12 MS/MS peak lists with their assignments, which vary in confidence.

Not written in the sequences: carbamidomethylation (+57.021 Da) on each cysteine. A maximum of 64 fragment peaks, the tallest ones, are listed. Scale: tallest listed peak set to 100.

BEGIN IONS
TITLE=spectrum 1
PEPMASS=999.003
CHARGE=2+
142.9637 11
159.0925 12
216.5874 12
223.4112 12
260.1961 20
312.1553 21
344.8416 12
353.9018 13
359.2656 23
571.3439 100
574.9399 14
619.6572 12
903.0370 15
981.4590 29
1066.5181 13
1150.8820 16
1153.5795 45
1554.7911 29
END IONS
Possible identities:
1. ISGWGNTKSSGTSYPDVLK: 0.60
Assignments:
260.1961 → y(2)
359.2656 → y(3)
571.3439 → y(5)
1153.5795 → y(11)
312.1553 → int(PDV)
159.0925 → Imm-W

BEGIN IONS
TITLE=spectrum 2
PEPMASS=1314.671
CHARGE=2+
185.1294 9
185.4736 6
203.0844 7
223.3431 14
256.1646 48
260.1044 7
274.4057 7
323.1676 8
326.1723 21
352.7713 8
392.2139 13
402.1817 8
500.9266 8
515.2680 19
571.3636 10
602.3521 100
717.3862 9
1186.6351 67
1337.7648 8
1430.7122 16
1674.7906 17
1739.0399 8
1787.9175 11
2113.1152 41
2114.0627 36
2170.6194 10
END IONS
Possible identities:
1. ALAMQPEVLLMDEPTSALDPIASSK at M+1: 0.90
Elemental formula: C114H191N27O39S2 | Protein: ABC phosphate uptake transporter, ATP-binding protein (pstB, A0A060HS90) | Protein positions: 183-207
Assignments:
392.2139 → y(4)
602.3521 → y(6)
717.3862 → y(7)
1186.6351 → y(12)
1430.7122 → y(14)
1787.9175 → y(17)
2113.1152 → y(20)
185.1294 → b(2)
256.1646 → b(3)
515.2680 → b(5)
203.0844 → int(AM)
326.1723 → int(PEV)

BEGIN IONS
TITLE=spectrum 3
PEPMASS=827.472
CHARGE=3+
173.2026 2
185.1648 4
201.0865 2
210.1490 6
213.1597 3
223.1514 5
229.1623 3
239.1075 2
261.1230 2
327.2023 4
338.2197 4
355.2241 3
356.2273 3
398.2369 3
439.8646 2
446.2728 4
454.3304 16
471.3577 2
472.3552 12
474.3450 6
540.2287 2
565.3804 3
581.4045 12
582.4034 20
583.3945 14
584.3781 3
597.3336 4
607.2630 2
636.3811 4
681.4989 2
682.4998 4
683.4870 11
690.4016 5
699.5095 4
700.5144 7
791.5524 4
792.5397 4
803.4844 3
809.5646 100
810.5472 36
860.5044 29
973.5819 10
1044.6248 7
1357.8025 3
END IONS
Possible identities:
1. VINAPEAASVAVAELAIGLMISLAR at M+1: 0.90
Elemental formula: C110H191N29O33S | Protein: 2-hydroxyacid dehydrogenase (NVIE_016370, A0A060HH33) | Protein positions: 95-119
Assignments:
446.2728 → y(4)
690.4016 → y(6)
803.4844 → y(7)
860.5044 → y(8)
973.5819 → y(9)
1044.6248 → y(10)
1357.8025 → y(13)
213.1597 → b(2)
327.2023 → b(3)
398.2369 → b(4)
185.1648 → a(2)

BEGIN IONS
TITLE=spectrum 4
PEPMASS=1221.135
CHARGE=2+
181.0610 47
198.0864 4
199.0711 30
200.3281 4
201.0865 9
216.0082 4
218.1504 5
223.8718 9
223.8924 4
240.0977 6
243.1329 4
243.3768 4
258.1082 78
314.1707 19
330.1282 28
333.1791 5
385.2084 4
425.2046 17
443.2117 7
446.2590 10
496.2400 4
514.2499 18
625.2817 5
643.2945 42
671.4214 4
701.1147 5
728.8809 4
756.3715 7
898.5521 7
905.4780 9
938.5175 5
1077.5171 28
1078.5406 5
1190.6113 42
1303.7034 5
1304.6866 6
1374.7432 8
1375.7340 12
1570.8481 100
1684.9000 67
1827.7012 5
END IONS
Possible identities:
1. EAELAEINPVAILGDGSMLALDAK at M+1: 0.99
Elemental formula: C106H178N26O37S | Protein: Succinyl-CoA ligase (ADP-forming) beta subunit (sucC, A0A060HDX2) | Protein positions: 183-206
Assignments:
218.1504 → y(2)
333.1791 → y(3)
446.2590 → y(4)
905.4780 → y(9)
1077.5171 → y(11)
1190.6113 → y(12)
1303.7034 → y(13)
1374.7432 → y(14)
1570.8481 → y(16)
1684.9000 → y(17)
201.0865 → b(2)
330.1282 → b(3)
443.2117 → b(4)
514.2499 → b(5)
643.2945 → b(6)
756.3715 → b(7)
728.8809 → y(15)-NH3^2
425.2046 → b(4)-H2O
496.2400 → b(5)-H2O
625.2817 → b(6)-H2O
243.1329 → int(EL)
314.1707 → int(AEL)
385.2084 → int(AELA)

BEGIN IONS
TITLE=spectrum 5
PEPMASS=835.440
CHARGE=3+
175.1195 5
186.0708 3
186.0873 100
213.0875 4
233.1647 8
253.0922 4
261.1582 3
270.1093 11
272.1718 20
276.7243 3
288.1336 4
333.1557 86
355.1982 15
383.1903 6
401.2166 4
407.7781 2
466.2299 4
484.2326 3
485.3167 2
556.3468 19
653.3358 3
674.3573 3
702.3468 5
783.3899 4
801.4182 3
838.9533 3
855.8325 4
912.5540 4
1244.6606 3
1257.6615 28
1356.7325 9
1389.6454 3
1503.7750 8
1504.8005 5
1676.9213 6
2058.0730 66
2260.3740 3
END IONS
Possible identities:
1. GQFLPDGITAFVSEEKDLPALQK at M+1: 0.90
Elemental formula: C114H179N27O36 | Protein: Spermatogenesis-associated protein 20-like TRX domain-containing protein (NVIE_010510, A0A060HIB3) | Protein positions: 560-582
Assignments:
556.3468 → y(5)
912.5540 → y(8)
1257.6615 → y(11)
1356.7325 → y(12)
2058.0730 → y(19)
186.0873 → b(2)
333.1557 → b(3)
213.0875 → int(PD)
233.1647 → int(FL-CO)
261.1582 → int(FL)
270.1093 → int(PDG)
383.1903 → int(LPDG)

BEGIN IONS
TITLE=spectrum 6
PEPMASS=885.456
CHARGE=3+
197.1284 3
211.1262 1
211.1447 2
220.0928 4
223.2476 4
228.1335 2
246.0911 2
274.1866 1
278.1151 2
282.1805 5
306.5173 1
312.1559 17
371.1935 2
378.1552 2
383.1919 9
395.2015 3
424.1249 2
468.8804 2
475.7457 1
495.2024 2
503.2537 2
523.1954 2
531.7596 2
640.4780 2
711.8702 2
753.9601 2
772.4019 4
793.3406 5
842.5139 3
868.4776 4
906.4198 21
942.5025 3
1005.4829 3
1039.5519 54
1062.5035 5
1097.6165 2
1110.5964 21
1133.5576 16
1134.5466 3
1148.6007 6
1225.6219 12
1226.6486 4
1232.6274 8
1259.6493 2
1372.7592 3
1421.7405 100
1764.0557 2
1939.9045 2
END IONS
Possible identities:
1. AEDKDYAIVGAVPVDAPGITYIYGR at M+1: 0.99
Elemental formula: C121H185N29O38 | Protein: 4-hydroxybutyryl-CoA dehydratase (NVIE_017160, A0A060HL93) | Protein positions: 207-231
Assignments:
395.2015 → y(3)
772.4019 → y(6)
942.5025 → y(8)
1039.5519 → y(9)
1110.5964 → y(10)
1225.6219 → y(11)
1421.7405 → y(13)
793.3406 → b(7)
906.4198 → b(8)
1005.4829 → b(9)
503.2537 → b(9)^2
1062.5035 → b(10)
531.7596 → b(10)^2
1133.5576 → b(11)
1232.6274 → b(12)
197.1284 → int(VP)
228.1335 → int(VGA)
312.1559 → int(PVD)
383.1919 → int(PVDA)

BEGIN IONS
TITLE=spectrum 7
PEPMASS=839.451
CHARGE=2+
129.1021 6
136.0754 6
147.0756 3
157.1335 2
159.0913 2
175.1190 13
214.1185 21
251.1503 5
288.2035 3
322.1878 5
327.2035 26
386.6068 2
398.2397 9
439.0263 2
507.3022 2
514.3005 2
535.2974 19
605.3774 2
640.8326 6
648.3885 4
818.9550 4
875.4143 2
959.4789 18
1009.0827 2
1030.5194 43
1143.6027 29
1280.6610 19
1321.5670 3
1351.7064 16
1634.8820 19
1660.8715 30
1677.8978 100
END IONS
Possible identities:
1. (carb)-GIIAHLATEQSPELR: 0.85
Elemental formula: C72H120N22O24 | Protein: Uncharacterized protein (NVIE_027940, A0A060HUF9) | Protein positions: 30-44
Assignments:
175.1190 → y(1)
288.2035 → y(2)
514.3005 → y(4)
959.4789 → y(8)
1030.5194 → y(9)
1143.6027 → y(10)
1280.6610 → y(11)
640.8326 → y(11)^2
1351.7064 → y(12)
214.1185 → b(2)
327.2035 → b(3)
398.2397 → b(4)
535.2974 → b(5)
648.3885 → b(6)
507.3022 → a(5)
1677.8978 → precursor
251.1503 → int(HL)
322.1878 → int(IAH)

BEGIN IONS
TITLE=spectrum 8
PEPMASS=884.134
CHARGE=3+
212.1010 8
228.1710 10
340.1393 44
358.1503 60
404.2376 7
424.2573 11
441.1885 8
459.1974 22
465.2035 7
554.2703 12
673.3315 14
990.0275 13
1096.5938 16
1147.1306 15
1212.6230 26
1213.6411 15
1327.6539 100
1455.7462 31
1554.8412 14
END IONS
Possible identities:
1. GYHTITPNIVVKN(deam)GEQAIEFYKK: 0.90
Elemental formula: C122H188N30O36 | Protein: Putative glyoxalase/bleomycin resistance protein/dioxygenase (NVIE_025150, A0A060HJQ9) | Protein positions: 13-35
Assignments:
1212.6230 → y(10)
1327.6539 → y(11)
1455.7462 → y(12)
1554.8412 → y(13)
1147.1306 → y(20)^2
358.1503 → b(3)
459.1974 → b(4)
673.3315 → b(6)
1096.5938 → b(10)
340.1393 → b(3)-H2O
441.1885 → b(4)-H2O
554.2703 → b(5)-H2O
212.1010 → int(PN)
228.1710 → int(VK)
424.2573 → int(PNIV)

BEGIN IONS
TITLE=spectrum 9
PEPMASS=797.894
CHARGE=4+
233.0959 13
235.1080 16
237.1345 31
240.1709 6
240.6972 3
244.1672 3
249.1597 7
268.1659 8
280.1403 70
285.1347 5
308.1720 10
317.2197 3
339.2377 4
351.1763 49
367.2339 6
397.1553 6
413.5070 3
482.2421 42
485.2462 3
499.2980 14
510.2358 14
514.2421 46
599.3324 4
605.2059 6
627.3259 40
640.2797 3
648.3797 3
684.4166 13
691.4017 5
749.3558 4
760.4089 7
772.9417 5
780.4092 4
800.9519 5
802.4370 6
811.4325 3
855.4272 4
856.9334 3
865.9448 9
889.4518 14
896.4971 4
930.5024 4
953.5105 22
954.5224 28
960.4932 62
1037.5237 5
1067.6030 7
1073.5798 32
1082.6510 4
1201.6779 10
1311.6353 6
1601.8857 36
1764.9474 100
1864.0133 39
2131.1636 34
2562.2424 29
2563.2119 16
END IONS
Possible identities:
1. (carb)-VHAYLPTCMDVKEGDEVKIAECRPLSK: 0.40
Assignments:
760.4089 → y(6)
889.4518 → y(7)
960.4932 → y(8)
1073.5798 → y(9)
1201.6779 → y(10)
865.9448 → y(15)^2
2562.2424 → y(22)
280.1403 → b(2)
351.1763 → b(3)
514.2421 → b(4)
627.3259 → b(5)
856.9334 → y(15)-H2O^2
599.3324 → a(5)
605.2059 → int(PTCMD)

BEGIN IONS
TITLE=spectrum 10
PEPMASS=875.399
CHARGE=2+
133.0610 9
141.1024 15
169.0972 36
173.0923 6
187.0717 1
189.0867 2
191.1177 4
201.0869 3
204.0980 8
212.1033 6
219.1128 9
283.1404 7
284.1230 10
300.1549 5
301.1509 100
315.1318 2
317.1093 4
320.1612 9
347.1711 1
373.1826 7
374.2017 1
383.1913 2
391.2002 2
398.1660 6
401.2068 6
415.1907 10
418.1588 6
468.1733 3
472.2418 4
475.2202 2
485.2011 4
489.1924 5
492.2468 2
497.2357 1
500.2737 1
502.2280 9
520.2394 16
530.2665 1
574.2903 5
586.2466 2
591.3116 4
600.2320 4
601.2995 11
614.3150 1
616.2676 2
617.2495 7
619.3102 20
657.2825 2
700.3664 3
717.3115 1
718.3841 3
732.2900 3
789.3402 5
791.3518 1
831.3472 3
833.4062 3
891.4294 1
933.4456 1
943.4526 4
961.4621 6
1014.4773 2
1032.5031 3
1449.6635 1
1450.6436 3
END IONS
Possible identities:
1. FATAEVVN(deam)GAATSDNPAN: 0.99
Elemental formula: C73H112N20O30 | Protein: TRAM domain-containing protein (NVIE_003690, A0A060HGU0) | Protein positions: 69-86
Assignments:
133.0610 → y(1)
204.0980 → y(2)
301.1509 → y(3)
415.1907 → y(4)
617.2495 → y(6)
789.3402 → y(8)
219.1128 → b(2)
320.1612 → b(3)
391.2002 → b(4)
520.2394 → b(5)
619.3102 → b(6)
718.3841 → b(7)
833.4062 → b(8)
961.4621 → b(10)
1032.5031 → b(11)
1449.6635 → b(15)
187.0717 → y(2)-NH3
283.1404 → y(3)-H2O
284.1230 → y(3)-NH3
398.1660 → y(4)-NH3
600.2320 → y(6)-NH3
373.1826 → b(4)-H2O
502.2280 → b(5)-H2O
601.2995 → b(6)-H2O
700.3664 → b(7)-H2O
943.4526 → b(10)-H2O
191.1177 → a(2)
492.2468 → a(5)
591.3116 → a(6)
141.1024 → int(PA-CO)
169.0972 → int(PA)
173.0923 → int(AT)
189.0867 → int(TS)
201.0869 → int(AE)
212.1033 → int(NP)
300.1549 → int(AEV)
315.1318 → int(N(deam)GAA)
317.1093 → int(SDN)
401.2068 → int(TAEV)
418.1588 → int(TSDN)

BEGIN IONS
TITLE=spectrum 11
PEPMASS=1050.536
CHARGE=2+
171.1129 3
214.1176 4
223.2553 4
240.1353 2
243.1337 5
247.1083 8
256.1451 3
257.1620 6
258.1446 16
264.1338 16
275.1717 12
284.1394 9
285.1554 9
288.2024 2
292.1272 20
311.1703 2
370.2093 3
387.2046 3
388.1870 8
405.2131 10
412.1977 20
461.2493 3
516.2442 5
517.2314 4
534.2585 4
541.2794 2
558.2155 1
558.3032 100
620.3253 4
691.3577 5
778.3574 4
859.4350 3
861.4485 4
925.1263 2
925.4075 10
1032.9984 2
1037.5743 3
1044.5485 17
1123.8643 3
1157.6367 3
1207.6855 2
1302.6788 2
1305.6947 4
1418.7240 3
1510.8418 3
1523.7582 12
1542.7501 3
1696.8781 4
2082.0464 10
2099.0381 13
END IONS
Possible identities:
1. QYIEFNFLGKDSVPWQK at M+1: 0.99
Elemental formula: C100H143N23O27 | Protein: DNA topoisomerase 1 (topoI, A0A060HQD6) | Protein positions: 321-337
Assignments:
275.1717 → y(2)
461.2493 → y(3)
558.3032 → y(4)
859.4350 → y(7)
1044.5485 → y(9)
1157.6367 → y(10)
1418.7240 → y(12)
292.1272 → b(2)
405.2131 → b(3)
534.2585 → b(4)
257.1620 → y(2)-H2O
258.1446 → y(2)-NH3
541.2794 → y(4)-NH3
387.2046 → b(3)-H2O
388.1870 → b(3)-NH3
516.2442 → b(4)-H2O
517.2314 → b(4)-NH3
925.4075 → b(7)-NH3
1523.7582 → b(13)-H2O
264.1338 → a(2)
171.1129 → int(LG)
243.1337 → int(IE)
256.1451 → int(PW-CO)
284.1394 → int(PW)
412.1977 → int(PWQ)

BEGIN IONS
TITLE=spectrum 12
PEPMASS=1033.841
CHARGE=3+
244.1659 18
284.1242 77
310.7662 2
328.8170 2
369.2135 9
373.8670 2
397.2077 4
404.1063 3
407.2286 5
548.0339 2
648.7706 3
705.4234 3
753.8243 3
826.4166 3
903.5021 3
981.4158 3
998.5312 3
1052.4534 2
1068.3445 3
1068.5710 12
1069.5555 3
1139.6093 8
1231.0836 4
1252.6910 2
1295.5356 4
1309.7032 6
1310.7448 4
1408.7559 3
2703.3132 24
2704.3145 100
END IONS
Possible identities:
1. DAPLPASMQAHEEAAGDVGLAAYEK(ac)KYPK: 0.20
2. DAPLPASMQAHEEAAGDVGLAAYEKK(ac)YPK: 0.15
Assignments for the first candidate:
244.1659 → y(2)
407.2286 → y(3)
705.4234 → y(5)
1068.5710 → y(8)
1139.6093 → y(9)
1252.6910 → y(10)
1309.7032 → y(11)
2703.3132 → y(25)
284.1242 → b(3)
397.2077 → b(4)
369.2135 → a(4)

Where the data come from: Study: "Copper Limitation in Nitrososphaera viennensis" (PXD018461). The analysed material came from Nitrososphaera viennensis EN76. Proteins were cut into peptides with trypsin. MS used: Q Exactive Plus. The software merged each recognised isotope cluster into one peak at charge 1.